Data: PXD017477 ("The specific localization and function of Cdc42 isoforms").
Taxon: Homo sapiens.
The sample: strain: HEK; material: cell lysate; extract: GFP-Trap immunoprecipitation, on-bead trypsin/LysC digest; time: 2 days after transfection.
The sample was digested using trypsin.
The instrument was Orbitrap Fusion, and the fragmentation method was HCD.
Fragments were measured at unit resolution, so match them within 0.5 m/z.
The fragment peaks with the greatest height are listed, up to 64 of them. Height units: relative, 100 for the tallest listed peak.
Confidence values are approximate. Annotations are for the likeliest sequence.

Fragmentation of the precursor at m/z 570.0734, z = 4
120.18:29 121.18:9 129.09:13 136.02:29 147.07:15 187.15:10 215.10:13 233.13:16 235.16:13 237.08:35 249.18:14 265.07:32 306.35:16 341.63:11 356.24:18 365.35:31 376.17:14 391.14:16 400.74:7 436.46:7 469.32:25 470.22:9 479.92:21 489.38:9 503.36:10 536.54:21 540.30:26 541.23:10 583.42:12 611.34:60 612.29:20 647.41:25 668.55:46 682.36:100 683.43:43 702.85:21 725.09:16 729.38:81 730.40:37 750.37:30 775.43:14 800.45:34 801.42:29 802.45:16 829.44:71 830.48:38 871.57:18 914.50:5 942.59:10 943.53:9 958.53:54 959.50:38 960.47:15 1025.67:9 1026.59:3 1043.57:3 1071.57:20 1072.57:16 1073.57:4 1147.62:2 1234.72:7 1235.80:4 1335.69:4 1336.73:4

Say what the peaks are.
y_1 +K 147.07
y_4 +SLR 503.36
y_6 +PE 729.38
y_6^2+ 365.35
y_7 +A 800.45
y_7^2+ 400.74
y_8 +A 871.57
y_8^2+ 436.46
y_9 +S 958.53
y_9^2+ 479.92
y_10 +L 1071.57
y_10^2+ 536.54
y_11 +Y 1234.72
y_12 +T 1335.69
y_12^2+ 668.55
y_13^2+ +I 725.09
y_19^2+ 1025.67
b_3 +RAQ 356.24
b_4 +L 469.32
b_4^2+ 235.16
b_5 +A 540.30
b_6 +A 611.34
b_6^2+ 306.35
b_7 +A 682.36
b_7^2+ 341.63
b_8 +F 829.44
b_9 +I 942.59
b_10 +T 1043.57
a_9 914.50
a_1 or y_1-H2O 129.09
imm(F) 120.18
imm(Y) 136.02
b_4 13C 470.22
b_5 13C 541.23
b_6 13C 612.29
b_7 13C 683.43
y_6 13C 730.40
b_8 13C 830.48
y_9 13C 959.50
y_10 13C 1072.57
y_11 13C 1235.80
y_12 13C 1336.73

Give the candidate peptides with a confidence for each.
1. RAQLAAAFITYLSAAPESLRK (near certain, 99%)

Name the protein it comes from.
Cytoplasmic dynein 2 heavy chain 1 (DYNC2H1, Q8NCM8), residues 3203 to 3223.